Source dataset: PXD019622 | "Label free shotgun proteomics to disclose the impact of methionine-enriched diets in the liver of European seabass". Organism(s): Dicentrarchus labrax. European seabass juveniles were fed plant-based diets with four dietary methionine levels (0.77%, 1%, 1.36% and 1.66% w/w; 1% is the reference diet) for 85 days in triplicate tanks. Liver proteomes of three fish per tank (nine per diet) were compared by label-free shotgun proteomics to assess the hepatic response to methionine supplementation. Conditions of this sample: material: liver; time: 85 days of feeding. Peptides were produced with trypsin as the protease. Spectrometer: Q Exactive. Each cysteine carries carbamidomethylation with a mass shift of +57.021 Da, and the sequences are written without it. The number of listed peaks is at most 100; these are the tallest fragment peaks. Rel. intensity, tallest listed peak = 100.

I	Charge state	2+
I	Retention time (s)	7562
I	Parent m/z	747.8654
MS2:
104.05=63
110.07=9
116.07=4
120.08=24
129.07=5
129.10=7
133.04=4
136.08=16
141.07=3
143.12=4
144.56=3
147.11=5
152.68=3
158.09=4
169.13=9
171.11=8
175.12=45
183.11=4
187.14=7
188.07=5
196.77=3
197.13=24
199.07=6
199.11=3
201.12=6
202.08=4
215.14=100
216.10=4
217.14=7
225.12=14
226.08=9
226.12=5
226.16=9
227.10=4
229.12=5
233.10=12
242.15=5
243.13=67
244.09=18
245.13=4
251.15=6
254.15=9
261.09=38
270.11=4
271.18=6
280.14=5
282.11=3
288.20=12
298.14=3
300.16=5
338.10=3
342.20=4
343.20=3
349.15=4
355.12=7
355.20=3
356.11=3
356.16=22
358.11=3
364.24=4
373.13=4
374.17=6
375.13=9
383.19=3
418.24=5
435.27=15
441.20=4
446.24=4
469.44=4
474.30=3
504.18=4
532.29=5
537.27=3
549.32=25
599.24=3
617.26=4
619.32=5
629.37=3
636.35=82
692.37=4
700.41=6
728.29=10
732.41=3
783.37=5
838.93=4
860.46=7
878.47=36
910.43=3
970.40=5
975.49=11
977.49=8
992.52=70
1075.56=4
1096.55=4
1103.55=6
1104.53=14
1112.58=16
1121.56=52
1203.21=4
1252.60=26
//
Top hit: ELMENELSNFLR
Assignment confidence: secure, 99%
Elemental formula: C64H103N17O22S
Theoretical neutral mass: 1493.7184 Da
Share of listed intensity explained: 75%
Bonds covered: 9 of 11
From protein: Protein S100 (s100a10a, A0A8P4GI59)
Protein positions: 33-44
Organism: Dicentrarchus labrax
Precursor neutral mass: 1493.716 Da
Ions assigned: {"104.05": "immonium M", "120.08": "immonium F", "158.09": "y_1-NH3", "175.12": "y_1", "183.11": "internal LS-H2O", "201.12": "internal LS", "202.08": "internal SN", "215.14": "a_2", "216.10": "internal EN-CO", "217.14": "internal LM-CO", "225.12": "b_2-H2O", "226.08": "internal EN-H2O", "233.10": "internal ME-CO", "243.13": "b_2", "244.09": "internal EN", "245.13": "internal LM", "261.09": "internal ME", "271.18": "y_2-NH3", "288.20": "y_2", "349.15": "internal SNF", "355.12": "internal ENE-H2O", "356.16": "b_3-H2O", "373.13": "internal ENE", "374.17": "b_3", "375.13": "internal MEN", "418.24": "y_3-NH3", "435.27": "y_3", "504.18": "internal MENE", "532.29": "y_4-NH3", "549.32": "y_4", "599.24": "b_5-H2O", "617.26": "b_5", "619.32": "y_5-NH3", "636.35": "y_5", "728.29": "b_6-H2O", "732.41": "y_6-NH3", "860.46": "y_7-H2O", "878.47": "y_7", "975.49": "y_8-NH3", "992.52": "y_8", "1103.55": "y_9-H2O", "1104.53": "y_9-NH3", "1121.56": "y_9", "1252.60": "y_10"}